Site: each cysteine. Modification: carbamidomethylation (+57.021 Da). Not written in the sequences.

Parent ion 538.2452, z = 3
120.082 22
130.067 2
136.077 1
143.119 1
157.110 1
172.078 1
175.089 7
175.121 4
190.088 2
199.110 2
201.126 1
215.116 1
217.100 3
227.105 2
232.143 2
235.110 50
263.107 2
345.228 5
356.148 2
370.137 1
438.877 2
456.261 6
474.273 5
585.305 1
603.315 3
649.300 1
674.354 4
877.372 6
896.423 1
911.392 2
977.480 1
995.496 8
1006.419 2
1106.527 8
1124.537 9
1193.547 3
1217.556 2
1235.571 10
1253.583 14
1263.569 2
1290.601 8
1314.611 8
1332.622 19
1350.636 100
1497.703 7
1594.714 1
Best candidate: unassigned

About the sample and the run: In terms of species, the sample is from Mus musculus. The peptides come from proteins digested with trypsin. MS used: timsTOF. Where isotope peaks gave a fragment's charge, it was converted to its singly charged m/z.